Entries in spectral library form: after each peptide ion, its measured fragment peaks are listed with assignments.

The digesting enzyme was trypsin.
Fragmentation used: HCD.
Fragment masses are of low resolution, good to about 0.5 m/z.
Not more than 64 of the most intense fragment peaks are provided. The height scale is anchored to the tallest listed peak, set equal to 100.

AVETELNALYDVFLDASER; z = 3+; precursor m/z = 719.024
143.18/11
157.09/9 = y1-H2O
158.11/12
171.08/21 = b2
175.13/36 = y1
183.12/9
209.95/10
213.06/14
227.11/12
228.07/14
230.94/18
233.08/15
243.19/10
245.15/12
247.11/19
249.07/14
257.04/9
299.08/13
316.12/13
316.97/14
328.98/11
331.08/11
342.00/10
360.09/16
373.96/11
376.02/12
377.11/21
383.05/11 = b4-H2O
385.09/10
413.20/11
437.11/10
454.99/9
462.19/100 = y4
492.61/10
512.23/15 = b5-H2O
526.13/11 = y9^2+
539.80/31
577.19/85 = y5
578.23/18 = y5 iso1
585.35/12
589.29/12
590.18/12
611.90/50
613.28/11
640.21/21
643.18/16 = b6
658.23/11
687.39/15
690.31/56 = y6
690.78/12
691.36/11
757.28/13 = b7
828.30/30 = b8
837.37/71 = y7
838.37/21 = y7 iso1
917.01/14
936.42/31 = y8
937.45/16 = y8 iso1
972.26/13
975.40/10
1051.41/48 = y9
1214.42/49 = y10
1215.48/27 = y10 iso1
1273.49/13
Confidence in the match: 0.99

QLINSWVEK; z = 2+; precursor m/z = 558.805
110.05/12
120.04/24
129.09/61 = y1-H2O
130.06/52
132.02/38
136.06/13
147.13/58 = y1
158.98/48 = imm W
160.05/13
169.14/15
177.09/71
178.11/15
183.10/12
187.00/11
193.16/16
196.08/58
197.08/92
199.11/16
201.05/13
202.11/11
214.12/60 = a2
224.07/28 = b2-H2O
228.01/21
240.08/18
242.14/22 = b2
258.08/56
274.02/17
276.16/47 = y2
279.05/12
315.14/18
333.14/13
337.11/19 = b3-H2O
338.25/14
352.12/11
355.23/11 = b3
371.01/19
373.10/13
375.12/29 = y3
388.04/33
415.07/12
451.14/17 = b4-H2O
456.16/14
483.14/14
524.01/15
538.23/36 = b5-H2O
539.90/11
549.68/26 = precursor-H2O^2+
555.17/12
561.30/21 = y4
610.23/11
648.24/38 = y5
649.22/14 = y5 iso1
679.13/15
706.25/11
707.16/11
724.46/21
745.23/17
746.20/18
747.24/15
762.28/100 = y6
763.36/32 = y6 iso1
764.21/21
875.33/58 = y7
876.46/13 = y7 iso1
Confidence in the match: 0.99

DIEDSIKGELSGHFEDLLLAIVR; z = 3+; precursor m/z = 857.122
156.05/10
175.19/20 = y1
201.11/100 = a2
228.91/15
257.15/16 = y2-NH3
358.04/14 = b3
387.33/10 = y3
398.95/9
400.16/10
458.28/24 = y4
459.27/13
542.17/18 = b5-H2O
554.14/9
560.15/18 = b5
571.33/33 = y5
572.13/19
658.69/10
663.23/9 = y11^2+
677.20/21
677.68/9
684.34/26 = y6
685.37/10 = y6 iso1
691.20/11
691.75/21 = y12^2+ or b13^2+
699.58/14
730.91/18
731.88/13
742.18/11
764.85/13 = b14^2+
781.32/10 = y21^3+
797.54/64 = y7
876.34/16
878.35/16 = b16-NH3^2+ or b16-H2O^2+
884.77/11
885.35/15 = y16^2+
886.01/9
886.79/9
912.55/43 = y8
913.57/20 = y8 iso1
940.61/13
948.90/29 = y17^2+
949.50/11
972.33/10
996.52/11 = y18-H2O^2+
1024.35/10
1036.50/10
1041.60/76 = y9
1042.50/17 = y9 iso1
1049.01/20 = y19^2+
1107.69/11
1171.29/16 = y21^2+
1172.12/11
1188.59/67 = y10
1188.97/17
1189.65/62
1244.43/10 = b12
1325.58/10
1326.66/12
1382.38/10
1382.74/10 = y12
1383.80/13
1469.78/19 = y13
1470.78/12 = y13 iso1
1769.90/12
Confidence in the match: 0.99

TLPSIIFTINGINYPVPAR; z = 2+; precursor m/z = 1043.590
157.10/11 = y1-H2O
167.03/21
174.97/11 = y1
185.06/36
187.12/35 = a2
199.11/12
211.94/7
215.08/17 = b2
227.06/9
252.18/7
262.02/9
280.11/58
281.11/7
283.08/11
298.16/49
326.20/18 = y3-NH3
343.11/39 = y3
381.25/10 = b4-H2O
383.21/19
389.18/8
399.16/8 = b4
400.18/9
411.13/24
411.59/9
412.96/8
427.17/10
476.22/20
494.16/15 = b5-H2O
512.20/10 = b5
516.08/7
522.22/7 = y5-NH3
539.23/28 = y5
558.28/7
607.41/7
641.38/12
658.19/7
659.37/9
741.36/7
754.45/7 = b7-H2O
816.34/24 = y7
817.41/9 = y7 iso1
898.27/7
930.45/8
954.53/8
986.52/57 = y9
987.45/8 = y9 iso1
1084.23/9
1100.60/79 = y10 or b10
1101.49/38
1178.41/8
1202.50/7
1213.64/40 = y11
1214.61/17 = y11 iso1
1293.49/7
1314.67/53 = y12
1315.64/32 = y12 iso1
1316.05/7
1443.55/7
1461.73/100 = y13
1462.68/53 = y13 iso1
1574.83/45 = y14
1575.77/32 = y14 iso1
1871.83/7
1872.85/9
Confidence in the match: 0.99

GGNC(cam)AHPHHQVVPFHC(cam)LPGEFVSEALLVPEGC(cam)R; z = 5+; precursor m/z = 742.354
159.01/8
175.10/8 = y1
199.08/8
217.03/10
309.54/14
392.10/18 = y3
431.10/8
521.21/7 = y4
597.13/8 = b6
598.22/9 = b11^2+
601.12/8 = y5-NH3
612.75/8 = b16^3+
618.22/100 = y5
619.14/22 = y5 iso1
620.15/8
647.74/9 = b12^2+
650.35/15 = b17^3+
656.13/6
701.97/8
717.28/24 = y6
718.28/7 = y6 iso1
735.55/7
744.71/66 = b20^3+
745.26/13
764.31/6
784.26/10
784.72/9
793.57/26
793.94/15 = b21^3+
794.38/8
794.71/6
826.87/6
830.37/25 = y7
831.41/12 = y7 iso1
838.26/7
849.95/21
855.65/8
855.99/6
872.78/5
893.63/5
904.87/5
918.32/10 = b16^2+
918.81/10
922.37/8
943.50/6 = y8
960.95/6
974.89/30 = b17^2+
975.32/28
975.90/12
1058.37/5
1116.40/20
1116.86/28 = b20^2+
1117.45/18
1117.91/7
1189.95/22 = b21^2+
1190.43/15
1190.84/11
1191.33/7
1191.64/6
1239.48/7
1240.03/8 = b22^2+
1274.08/12 = b23-H2O^2+
1294.43/11 = b12
1382.96/8 = b25^2+
Confidence in the match: 0.99